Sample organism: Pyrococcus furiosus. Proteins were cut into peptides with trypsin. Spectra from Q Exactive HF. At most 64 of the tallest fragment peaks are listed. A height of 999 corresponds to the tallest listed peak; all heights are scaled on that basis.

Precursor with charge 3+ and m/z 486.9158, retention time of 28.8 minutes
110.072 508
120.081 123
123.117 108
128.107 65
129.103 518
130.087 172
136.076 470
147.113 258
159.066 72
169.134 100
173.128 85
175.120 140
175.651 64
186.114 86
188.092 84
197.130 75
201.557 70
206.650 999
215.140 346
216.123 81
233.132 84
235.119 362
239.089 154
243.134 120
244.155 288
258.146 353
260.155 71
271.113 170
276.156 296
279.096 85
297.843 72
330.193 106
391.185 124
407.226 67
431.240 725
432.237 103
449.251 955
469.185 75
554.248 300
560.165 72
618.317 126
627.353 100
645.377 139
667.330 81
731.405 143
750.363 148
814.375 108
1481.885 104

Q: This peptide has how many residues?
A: 12 residues long.

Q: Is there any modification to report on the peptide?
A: Yes, list oxidation on M7.

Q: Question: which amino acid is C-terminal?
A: Lysine (K)

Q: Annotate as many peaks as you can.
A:
147.113 y1 +K
276.156 y2 +E
391.185 y3 +D
554.248 y4 +Y
667.330 y5 +L
814.375 y6 +M[Oxidation]
235.119 b2 +HP
449.251 b4 +IT
645.377 b6 +PV
129.103 y1-H2O
130.087 y1-NH3
258.146 y2-H2O
750.363 y6-CH4SO
330.193 b3-H2O
431.240 b4-H2O
216.123 b4-H2O++
627.353 b6-H2O
169.134 internal PV-CO
197.130 internal PV
215.140 internal IT
279.096 internal YD
110.072 Imm-H
136.076 Imm-Y

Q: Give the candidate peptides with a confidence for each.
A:
1. HPITPVM[Oxidation]LYDEK, near certain

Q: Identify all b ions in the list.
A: b2, b4 and b6.

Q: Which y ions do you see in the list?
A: y1, y2, y3, y4, y5 and y6.

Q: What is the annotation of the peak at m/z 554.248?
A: At m/z 554.248 the ion is y4, which denotes the last 4 residues (YDEK), charge 1+.